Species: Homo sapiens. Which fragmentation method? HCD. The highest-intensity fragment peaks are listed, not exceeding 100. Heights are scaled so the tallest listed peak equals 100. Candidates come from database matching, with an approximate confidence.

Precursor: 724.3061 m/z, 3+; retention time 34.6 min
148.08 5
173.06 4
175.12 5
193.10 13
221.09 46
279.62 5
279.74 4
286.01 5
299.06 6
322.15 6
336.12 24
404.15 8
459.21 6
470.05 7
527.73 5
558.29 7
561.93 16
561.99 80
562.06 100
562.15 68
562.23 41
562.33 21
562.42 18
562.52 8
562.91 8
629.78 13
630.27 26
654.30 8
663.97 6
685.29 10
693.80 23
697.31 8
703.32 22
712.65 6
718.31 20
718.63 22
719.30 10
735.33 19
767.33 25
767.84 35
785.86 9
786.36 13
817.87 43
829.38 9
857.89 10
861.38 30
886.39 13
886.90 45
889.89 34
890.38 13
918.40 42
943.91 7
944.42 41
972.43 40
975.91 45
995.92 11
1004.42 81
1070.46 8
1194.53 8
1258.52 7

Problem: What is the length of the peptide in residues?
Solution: 20 amino acid residues.

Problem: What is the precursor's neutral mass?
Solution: Result 2169.896 Da; calc: (m/z − 1.00728) × 3.

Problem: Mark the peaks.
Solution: 1070.46 (y9) | 629.78 (y11²⁺ +ST) | 693.80 (y12²⁺ +Q) | 767.33 (y13²⁺ +F) | 817.87 (y14²⁺ +T) | 861.38 (y15²⁺ +S) | 889.89 (y16²⁺ +G) | 918.40 (y17²⁺ +G) | 975.91 (y18²⁺ +D) | 1004.42 (y19²⁺ +G) | 221.09 (b2 +YG) | 336.12 (b3 +D) | 685.29 (y12-NH3²⁺) | 785.86 (y14-CH4SO²⁺) | 829.38 (y15-CH4SO²⁺) | 857.89 (y16-CH4SO²⁺) | 943.91 (y18-CH4SO²⁺) | 995.92 (y19-NH3²⁺) | 193.10 (a2) | 718.31 (precursor-H2O³⁺) | 718.63 (precursor-NH3³⁺) | 786.36 (y14-CH4SO²⁺+i)

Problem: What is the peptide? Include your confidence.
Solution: YGDGGSTFQSTTGHC(cam)VHM(ox)RG
Confidence in the match: confident, 99%

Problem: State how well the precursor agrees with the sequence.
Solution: The m/z should be 724.3058 in theory, so the error is +0.4 ppm.